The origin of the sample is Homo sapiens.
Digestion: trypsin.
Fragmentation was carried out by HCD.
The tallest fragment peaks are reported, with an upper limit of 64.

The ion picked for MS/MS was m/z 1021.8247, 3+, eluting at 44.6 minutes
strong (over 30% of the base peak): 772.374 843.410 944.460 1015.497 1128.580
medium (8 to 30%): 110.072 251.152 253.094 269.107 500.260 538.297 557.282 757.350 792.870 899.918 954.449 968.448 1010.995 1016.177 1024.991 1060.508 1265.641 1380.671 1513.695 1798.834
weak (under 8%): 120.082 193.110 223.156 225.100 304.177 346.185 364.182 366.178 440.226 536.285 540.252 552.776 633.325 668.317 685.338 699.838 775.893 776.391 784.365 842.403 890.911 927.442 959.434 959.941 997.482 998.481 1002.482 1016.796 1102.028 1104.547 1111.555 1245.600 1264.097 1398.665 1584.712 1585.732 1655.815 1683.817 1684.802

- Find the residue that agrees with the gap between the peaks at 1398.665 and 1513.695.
  The gap comes to 115.030. The residue that fits is aspartate (D), residue mass 115.027.

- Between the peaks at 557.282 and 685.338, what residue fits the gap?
  Observed difference: 128.056. Matching residue: glutamine (Q). Residue mass: 128.059.

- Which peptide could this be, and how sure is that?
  {"HMLRPAGGGGSTFEDAVDHLATASQGPGGGGR": "almost certain, 99%"}

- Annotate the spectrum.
  1015.497 is y12, 944.460 is y11, 1128.580 is y13, 772.374 is y9, 843.410 is y10, 557.282 is y7, 968.448 is b19^2, 110.072 is Imm-H, 792.870 is b16^2, 899.918 is b18^2, 1513.695 is b15, 1265.641 is y14, 757.350 is b15^2, 1024.991 is b20^2, 1380.671 is y15, 500.260 is y6, 1798.834 is b18, 269.107 is b2, 538.297 is b4, 253.094 is int. DH, 251.152 is int. HL, 1060.508 is b21^2, 633.325 is y14^2, 842.403 is b17^2, 998.481 is y12-H2O isotope, 997.482 is y12-H2O, 366.178 is int. DHL, 685.338 is y8, 776.391 is y17^2 isotope, 959.941 is b19-NH3^2, 1102.028 is b22-H2O^2, 1398.665 is b14, 223.156 is int. HL-CO, 775.893 is y17^2, 540.252 is y7-NH3, 364.182 is b3-H2O, 552.776 is b12-H2O^2, 668.317 is y8-NH3, 1111.555 is y13-NH3, 699.838 is b14^2, 225.100 is int. DH-CO, 1104.547 is b12-H2O, 346.185 is y4, 959.434 is b19-H2O^2, 927.442 is y11-NH3, 890.911 is b18-H2O^2, 120.082 is Imm-F